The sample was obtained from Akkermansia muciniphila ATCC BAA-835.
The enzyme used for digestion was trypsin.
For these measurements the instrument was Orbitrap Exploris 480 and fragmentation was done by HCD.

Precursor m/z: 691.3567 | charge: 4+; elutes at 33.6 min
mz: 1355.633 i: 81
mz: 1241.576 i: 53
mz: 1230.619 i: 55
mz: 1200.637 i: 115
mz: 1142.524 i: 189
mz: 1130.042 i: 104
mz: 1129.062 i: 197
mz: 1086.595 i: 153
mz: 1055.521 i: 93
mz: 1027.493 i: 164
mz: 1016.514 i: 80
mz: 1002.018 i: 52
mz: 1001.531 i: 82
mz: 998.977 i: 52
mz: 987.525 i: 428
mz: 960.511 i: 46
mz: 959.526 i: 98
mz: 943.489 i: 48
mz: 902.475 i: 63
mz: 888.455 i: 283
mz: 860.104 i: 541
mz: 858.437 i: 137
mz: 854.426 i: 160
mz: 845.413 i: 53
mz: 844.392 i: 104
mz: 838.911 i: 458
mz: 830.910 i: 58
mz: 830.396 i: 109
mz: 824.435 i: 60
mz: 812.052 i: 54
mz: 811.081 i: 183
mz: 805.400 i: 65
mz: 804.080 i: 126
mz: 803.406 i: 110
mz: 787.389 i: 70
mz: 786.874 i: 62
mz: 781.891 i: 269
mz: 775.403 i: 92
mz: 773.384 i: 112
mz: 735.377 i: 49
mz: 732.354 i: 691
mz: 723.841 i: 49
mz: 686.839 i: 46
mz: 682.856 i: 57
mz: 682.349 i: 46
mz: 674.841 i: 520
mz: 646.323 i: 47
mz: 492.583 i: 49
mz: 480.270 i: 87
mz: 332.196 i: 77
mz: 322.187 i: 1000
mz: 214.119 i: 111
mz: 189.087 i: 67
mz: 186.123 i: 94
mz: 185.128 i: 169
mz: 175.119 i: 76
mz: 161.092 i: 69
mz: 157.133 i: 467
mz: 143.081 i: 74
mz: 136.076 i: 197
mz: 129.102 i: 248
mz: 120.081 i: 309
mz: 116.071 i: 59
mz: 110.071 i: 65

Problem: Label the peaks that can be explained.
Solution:
175.12 y1
322.19 y2
674.84 y11++
732.35 y12++
781.89 y13++
838.91 y14++
773.38 y20+++
811.08 y21+++
860.10 y22+++
185.13 b2
332.20 b3
888.46 b8
987.53 b9
1086.60 b10
1200.64 b11
723.84 y12-NH3++
830.40 y14-NH3++
157.13 a2
959.53 a9
186.12 internal VN-CO
214.12 internal VN
110.07 imm. H
120.08 imm. F
136.08 imm. Y

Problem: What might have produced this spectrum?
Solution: ALFLDRDGVVNVDGGYVHRIEDFR
Probability correct: 0.99
Alternative assignments: none in contention